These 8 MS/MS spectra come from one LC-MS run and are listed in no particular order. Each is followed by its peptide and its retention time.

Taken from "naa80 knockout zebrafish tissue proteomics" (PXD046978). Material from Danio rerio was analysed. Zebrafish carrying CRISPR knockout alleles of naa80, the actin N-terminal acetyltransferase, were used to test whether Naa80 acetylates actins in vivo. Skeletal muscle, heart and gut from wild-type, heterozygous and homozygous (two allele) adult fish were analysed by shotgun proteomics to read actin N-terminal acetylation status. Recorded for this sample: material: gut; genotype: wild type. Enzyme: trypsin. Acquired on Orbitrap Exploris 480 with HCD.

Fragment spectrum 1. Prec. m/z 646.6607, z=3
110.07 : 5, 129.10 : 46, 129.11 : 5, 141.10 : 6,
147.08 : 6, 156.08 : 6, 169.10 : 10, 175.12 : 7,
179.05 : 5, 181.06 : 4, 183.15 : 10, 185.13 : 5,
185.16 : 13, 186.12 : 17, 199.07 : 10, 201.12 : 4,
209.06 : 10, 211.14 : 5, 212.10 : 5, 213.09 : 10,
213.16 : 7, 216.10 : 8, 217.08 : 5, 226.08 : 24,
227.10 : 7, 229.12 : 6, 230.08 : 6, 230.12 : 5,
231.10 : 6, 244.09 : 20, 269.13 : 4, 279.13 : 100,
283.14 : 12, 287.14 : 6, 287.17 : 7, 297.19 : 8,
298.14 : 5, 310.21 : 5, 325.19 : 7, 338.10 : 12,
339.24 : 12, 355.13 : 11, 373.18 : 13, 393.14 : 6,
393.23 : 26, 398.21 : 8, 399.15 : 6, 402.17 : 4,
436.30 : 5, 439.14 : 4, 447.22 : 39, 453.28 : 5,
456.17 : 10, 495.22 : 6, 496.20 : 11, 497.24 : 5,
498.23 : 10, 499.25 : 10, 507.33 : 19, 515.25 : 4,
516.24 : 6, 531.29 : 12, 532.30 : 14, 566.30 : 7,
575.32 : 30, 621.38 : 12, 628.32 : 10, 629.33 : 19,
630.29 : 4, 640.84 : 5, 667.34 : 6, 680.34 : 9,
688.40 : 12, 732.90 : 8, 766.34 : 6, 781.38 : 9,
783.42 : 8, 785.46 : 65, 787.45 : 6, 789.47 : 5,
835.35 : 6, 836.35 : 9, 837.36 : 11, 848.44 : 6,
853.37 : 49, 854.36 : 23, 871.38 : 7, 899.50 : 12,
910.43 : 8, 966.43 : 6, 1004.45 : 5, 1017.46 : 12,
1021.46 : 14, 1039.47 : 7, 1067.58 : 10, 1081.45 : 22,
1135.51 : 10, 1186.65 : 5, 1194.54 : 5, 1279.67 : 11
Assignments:
y2 +PY 279.13
y4 +PA 447.22
y5 +K 575.32
y6 +I 688.40
y7 +P 785.46
y7++ 393.23
y8 +N 899.50
y10 +PA 1067.58
y12 +PD 1279.67
y14++ +GK 732.90
y15++ +T 783.42
b2 +EN 244.09
b8 871.38
b10 +PA 1039.47
b2-H2O 226.08
b3-H2O 355.13
b4-H2O 456.17
b8-H2O 853.37
b8-NH3 854.36
b10-H2O 1021.46
b11-H2O 1135.51
a2 216.10
int. PA-CO 141.10
int. PA 169.10
int. PI-CO 183.15
int. GK 186.12
int. PI 211.14
int. NP 212.10
int. PD 213.09
int. ET 231.10
int. PAN 283.14
int. TGK 287.17
int. KPA 297.19
int. NPI 325.19
int. PIK 339.24
int. GKPD 398.21
int. PIKP 436.30
int. NPIK 453.28
int. PDPAN 495.22
int. PANPIK 621.38
Top candidate: ENETGKPDPANPIKPAPY (high, 99%)
RT: 43.4 min

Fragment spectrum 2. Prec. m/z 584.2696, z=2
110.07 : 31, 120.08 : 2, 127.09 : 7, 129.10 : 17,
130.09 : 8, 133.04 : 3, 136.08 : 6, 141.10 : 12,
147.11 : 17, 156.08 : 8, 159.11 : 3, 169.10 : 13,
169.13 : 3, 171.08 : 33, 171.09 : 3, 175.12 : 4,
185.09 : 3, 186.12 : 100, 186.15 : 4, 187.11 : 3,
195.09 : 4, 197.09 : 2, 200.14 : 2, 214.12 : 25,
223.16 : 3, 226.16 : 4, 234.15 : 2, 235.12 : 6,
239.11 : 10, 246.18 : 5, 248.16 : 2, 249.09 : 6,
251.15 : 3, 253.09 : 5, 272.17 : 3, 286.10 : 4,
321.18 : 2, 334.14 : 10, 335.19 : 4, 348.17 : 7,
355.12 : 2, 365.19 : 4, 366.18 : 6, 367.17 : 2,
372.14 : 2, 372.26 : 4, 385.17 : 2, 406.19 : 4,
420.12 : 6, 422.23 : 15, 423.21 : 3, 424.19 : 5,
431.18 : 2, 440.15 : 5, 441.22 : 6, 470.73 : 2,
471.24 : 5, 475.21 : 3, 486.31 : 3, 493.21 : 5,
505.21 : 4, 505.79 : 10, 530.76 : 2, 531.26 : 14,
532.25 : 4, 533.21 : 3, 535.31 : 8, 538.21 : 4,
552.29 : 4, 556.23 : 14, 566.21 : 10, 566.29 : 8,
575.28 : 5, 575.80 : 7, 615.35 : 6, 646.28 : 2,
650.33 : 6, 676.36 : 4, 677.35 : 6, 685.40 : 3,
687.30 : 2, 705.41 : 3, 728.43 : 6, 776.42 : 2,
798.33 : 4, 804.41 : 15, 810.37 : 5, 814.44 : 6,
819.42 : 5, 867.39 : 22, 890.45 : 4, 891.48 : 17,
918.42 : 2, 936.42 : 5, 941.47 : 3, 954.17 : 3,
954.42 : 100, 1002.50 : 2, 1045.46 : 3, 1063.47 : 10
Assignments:
y1 +K 147.11
y2 +T 248.16
y3 +S 335.19
y4 +S 422.23
y5 +I 535.31
y6 +D 650.33
y7 +C[Carbamidomethyl] 810.37
y8 +G 867.39
y9 +S 954.42
b2 +NV 214.12
y1-H2O 129.10
y1-NH3 130.09
y9-H2O 936.42
b2-NH3 197.09
a2 186.12
int. SGC[Carbamidomethyl]D 420.12
imm(C(cam)) 133.04
Top candidate: NVSGC[Carbamidomethyl]DISSTK (high, 99%)
RT: 24.3 min

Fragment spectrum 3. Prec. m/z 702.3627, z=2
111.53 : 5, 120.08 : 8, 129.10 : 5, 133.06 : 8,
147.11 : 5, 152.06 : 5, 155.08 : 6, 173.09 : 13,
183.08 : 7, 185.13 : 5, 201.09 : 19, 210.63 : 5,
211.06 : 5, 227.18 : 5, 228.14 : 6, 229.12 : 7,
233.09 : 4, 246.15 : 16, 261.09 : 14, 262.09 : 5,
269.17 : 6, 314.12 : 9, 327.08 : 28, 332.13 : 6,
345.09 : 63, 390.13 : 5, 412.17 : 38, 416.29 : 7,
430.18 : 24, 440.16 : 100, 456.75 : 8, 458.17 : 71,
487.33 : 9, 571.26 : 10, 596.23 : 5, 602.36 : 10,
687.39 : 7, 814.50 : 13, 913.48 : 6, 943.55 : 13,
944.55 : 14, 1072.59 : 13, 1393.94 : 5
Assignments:
y1 +K 147.11
y4 +GLV 416.29
y5 +A 487.33
y6 +D 602.36
y8 +LV 814.50
y9 +E 943.55
y10 +E 1072.59
b2 +EA 201.09
b3 +M 332.13
y1-H2O 129.10
b2-H2O 183.08
b3-H2O 314.12
a2 173.09
y9 isotope 944.55
Top candidate: EAMEELVDAGLVK (high, 99%)
RT: 106.9 min

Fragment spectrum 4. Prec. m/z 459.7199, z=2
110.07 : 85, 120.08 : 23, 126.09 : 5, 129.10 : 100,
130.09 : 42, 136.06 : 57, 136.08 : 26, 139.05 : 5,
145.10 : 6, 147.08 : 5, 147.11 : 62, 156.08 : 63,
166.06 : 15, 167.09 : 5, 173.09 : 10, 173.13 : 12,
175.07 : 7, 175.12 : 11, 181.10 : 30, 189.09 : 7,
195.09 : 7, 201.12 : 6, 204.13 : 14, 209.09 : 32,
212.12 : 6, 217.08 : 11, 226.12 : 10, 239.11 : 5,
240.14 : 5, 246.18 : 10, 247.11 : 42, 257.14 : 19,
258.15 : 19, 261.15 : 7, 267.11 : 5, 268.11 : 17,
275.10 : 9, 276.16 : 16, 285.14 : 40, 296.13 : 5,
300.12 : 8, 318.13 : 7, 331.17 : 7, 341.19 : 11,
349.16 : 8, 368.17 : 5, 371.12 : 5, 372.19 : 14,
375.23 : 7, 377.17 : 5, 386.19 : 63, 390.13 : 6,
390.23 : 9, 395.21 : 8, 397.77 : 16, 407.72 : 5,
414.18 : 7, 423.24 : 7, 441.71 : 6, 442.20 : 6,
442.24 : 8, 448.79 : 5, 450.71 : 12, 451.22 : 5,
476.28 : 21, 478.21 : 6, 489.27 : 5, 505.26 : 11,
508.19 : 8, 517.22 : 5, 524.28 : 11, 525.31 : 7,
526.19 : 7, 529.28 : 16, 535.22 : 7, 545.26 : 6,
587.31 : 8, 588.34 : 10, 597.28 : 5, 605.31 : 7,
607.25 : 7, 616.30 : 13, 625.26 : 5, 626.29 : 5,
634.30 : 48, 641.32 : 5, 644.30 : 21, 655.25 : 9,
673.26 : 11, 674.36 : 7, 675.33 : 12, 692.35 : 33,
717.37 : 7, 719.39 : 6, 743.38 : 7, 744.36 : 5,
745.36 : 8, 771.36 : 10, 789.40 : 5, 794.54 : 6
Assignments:
y1 +K 147.11
y2 +V 246.18
y4 +GS 390.23
y5 +D 505.26
y6 +E 634.30
y7 +H 771.36
y7++ 386.19
b2 +FH 285.14
b3 +E 414.18
b6 +DGS 673.26
y1-H2O 129.10
y1-NH3 130.09
y6-H2O 616.30
b6-H2O 655.25
a2 257.14
parent-H2O++ 450.71
imm(H) 110.07
imm(F) 120.08
Top candidate: FHEDGSVK (high, 99%)
RT: 22.2 min

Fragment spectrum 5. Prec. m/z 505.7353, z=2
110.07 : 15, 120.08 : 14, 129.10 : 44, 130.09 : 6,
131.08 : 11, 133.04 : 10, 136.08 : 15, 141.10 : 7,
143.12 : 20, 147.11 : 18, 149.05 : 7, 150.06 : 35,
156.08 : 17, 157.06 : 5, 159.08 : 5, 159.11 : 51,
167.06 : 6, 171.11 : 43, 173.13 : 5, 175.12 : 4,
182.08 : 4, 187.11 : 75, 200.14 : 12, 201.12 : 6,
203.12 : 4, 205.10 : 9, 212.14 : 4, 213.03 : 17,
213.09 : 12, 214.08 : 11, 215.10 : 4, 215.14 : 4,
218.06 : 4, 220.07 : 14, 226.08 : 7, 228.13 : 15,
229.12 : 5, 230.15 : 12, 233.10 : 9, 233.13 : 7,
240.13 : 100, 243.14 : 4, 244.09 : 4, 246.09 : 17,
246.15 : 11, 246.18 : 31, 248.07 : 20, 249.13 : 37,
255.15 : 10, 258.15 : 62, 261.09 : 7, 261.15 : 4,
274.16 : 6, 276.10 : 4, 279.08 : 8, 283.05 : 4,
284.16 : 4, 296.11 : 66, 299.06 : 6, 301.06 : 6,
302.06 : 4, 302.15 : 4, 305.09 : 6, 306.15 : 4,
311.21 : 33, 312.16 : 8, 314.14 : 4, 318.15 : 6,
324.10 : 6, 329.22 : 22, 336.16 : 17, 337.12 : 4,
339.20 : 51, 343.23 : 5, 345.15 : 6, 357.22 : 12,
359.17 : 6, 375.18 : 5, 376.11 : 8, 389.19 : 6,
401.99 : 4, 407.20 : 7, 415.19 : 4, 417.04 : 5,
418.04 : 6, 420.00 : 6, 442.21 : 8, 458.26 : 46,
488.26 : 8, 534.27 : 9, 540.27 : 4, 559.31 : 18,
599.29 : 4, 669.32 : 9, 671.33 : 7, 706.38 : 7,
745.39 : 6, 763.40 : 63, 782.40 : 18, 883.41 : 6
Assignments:
y1 +K 147.11
y2 +V 246.18
y4 +PD 458.26
y5 +T 559.31
y6 +F 706.38
y7 +G 763.40
b2 +SC[Carbamidomethyl] 248.07
b3 +G 305.09
y1-H2O 129.10
y1-NH3 130.09
y7-H2O 745.39
a2 220.07
imm(F) 120.08
imm(C(cam)) 133.04
Top candidate: SC[Carbamidomethyl]GFTPDVK (high, 99%)
RT: 37.4 min

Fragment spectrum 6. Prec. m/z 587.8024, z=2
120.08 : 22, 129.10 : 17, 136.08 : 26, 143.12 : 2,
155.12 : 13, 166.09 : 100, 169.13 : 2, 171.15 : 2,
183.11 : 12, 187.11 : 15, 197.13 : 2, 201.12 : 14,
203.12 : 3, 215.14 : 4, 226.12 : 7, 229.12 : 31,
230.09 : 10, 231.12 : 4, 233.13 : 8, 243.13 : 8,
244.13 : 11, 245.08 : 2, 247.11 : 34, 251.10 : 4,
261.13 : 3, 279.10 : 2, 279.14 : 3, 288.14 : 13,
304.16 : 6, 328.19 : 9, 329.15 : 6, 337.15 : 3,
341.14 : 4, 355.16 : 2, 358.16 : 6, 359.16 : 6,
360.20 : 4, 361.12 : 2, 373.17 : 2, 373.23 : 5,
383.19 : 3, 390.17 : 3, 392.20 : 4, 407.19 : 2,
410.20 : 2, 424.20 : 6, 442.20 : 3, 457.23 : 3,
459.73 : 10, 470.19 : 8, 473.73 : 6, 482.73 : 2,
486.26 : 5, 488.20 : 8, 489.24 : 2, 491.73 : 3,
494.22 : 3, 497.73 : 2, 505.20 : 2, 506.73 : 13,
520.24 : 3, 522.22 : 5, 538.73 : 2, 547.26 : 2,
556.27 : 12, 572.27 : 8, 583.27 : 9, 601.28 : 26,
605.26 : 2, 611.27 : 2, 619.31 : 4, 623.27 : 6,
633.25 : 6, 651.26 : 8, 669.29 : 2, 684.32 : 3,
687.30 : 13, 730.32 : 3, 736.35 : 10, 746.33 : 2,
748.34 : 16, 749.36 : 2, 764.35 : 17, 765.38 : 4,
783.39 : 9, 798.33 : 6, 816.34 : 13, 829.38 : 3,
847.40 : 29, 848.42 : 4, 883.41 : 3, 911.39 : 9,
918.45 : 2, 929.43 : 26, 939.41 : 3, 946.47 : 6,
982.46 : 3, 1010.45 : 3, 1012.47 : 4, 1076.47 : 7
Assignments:
y2 +ER 304.16
y4 +TD 520.24
y5 +V 619.31
y6 +E 748.34
y7 +V 847.40
y8 +V 946.47
b2 +DL 229.12
b3 +V 328.19
y5-H2O 601.28
b9-H2O 982.46
a2 201.12
Top candidate: DLVVEVTDER (high, 99%)
RT: 73.7 min

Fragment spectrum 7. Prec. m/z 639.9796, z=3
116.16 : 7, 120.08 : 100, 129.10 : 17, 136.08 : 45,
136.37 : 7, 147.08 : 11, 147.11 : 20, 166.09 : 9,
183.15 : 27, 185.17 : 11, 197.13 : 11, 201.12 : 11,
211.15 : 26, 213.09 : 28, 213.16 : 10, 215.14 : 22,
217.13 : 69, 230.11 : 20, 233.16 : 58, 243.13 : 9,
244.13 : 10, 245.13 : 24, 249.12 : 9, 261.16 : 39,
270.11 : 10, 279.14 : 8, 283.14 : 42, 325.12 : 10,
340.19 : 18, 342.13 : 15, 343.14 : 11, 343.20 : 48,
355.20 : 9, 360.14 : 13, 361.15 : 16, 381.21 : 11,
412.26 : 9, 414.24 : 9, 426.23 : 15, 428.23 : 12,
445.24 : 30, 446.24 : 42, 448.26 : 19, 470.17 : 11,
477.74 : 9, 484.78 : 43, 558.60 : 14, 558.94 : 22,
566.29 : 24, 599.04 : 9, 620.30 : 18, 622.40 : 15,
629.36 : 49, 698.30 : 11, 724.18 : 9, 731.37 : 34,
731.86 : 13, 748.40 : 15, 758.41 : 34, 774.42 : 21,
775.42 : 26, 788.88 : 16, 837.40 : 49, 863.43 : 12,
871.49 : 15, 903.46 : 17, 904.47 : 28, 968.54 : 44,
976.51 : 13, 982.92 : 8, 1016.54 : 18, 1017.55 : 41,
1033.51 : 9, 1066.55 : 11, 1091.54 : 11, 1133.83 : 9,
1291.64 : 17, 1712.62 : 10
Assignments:
y4 448.26
y6 +GD 620.30
y7 +K 748.40
y8 +D 863.43
y9 +I 976.51
y10 +D 1091.54
y12 +AE 1291.64
y14++ +GL 731.37
y15++ +D 788.88
y16++ +P 837.40
b2 +PF 245.13
y3-H2O++ 166.09
a2 217.13
int. PDG 270.11
int. IDKG 414.24
imm(F) 120.08
Top candidate: PFPDGLAEDIDKGDVSSR (high, 99%)
RT: 84.3 min

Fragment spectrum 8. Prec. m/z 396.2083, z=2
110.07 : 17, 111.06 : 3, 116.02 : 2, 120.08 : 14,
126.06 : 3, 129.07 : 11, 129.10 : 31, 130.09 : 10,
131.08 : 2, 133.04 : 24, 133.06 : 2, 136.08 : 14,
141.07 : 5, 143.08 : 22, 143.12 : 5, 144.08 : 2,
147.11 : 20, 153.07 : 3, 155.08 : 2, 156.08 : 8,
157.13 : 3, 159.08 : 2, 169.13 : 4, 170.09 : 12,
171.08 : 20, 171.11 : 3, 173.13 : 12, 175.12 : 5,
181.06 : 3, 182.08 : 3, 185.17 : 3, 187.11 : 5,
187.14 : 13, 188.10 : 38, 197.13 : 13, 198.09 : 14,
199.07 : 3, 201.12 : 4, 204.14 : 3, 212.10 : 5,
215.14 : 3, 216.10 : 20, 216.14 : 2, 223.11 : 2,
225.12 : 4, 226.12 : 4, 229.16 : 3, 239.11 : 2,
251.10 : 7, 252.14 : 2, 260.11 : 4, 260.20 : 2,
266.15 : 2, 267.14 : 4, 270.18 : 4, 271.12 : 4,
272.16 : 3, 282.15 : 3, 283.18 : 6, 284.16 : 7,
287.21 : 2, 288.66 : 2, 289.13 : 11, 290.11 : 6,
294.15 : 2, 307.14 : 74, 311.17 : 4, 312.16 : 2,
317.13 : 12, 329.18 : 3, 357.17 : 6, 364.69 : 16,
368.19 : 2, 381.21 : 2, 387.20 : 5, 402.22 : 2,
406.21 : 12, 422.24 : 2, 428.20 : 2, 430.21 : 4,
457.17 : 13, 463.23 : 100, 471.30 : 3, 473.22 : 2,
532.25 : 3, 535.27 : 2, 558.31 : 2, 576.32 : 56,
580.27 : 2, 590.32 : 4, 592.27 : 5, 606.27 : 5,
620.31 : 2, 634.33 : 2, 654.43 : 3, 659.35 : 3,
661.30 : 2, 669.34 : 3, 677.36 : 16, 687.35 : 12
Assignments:
y1 +K 147.11
y2 +C[Carbamidomethyl] 307.14
y3 +V 406.21
y4 +G 463.23
y5 +L 576.32
y5++ 288.66
y6 +T 677.36
b2 +NT 216.10
b3 +L 329.18
y1-H2O 129.10
y1-NH3 130.09
y2-H2O 289.13
y2-NH3 290.11
b2-H2O 198.09
b2-NH3 199.07
b3-H2O 311.17
b3-NH3 312.16
b4-H2O 368.19
a2 188.10
parent-H2O++ 387.20
int. LG-CO 143.12
int. LG 171.11
int. TL-CO 187.14
int. TL-H2O 197.13
int. TL 215.14
int. VC[Carbamidomethyl] 260.11
int. LGV 270.18
int. GVC[Carbamidomethyl] 317.13
int. LGVC[Carbamidomethyl] 430.21
imm(C(cam)) 133.04
Top candidate: NTLGVC[Carbamidomethyl]K (high, 99%)
RT: 25.6 min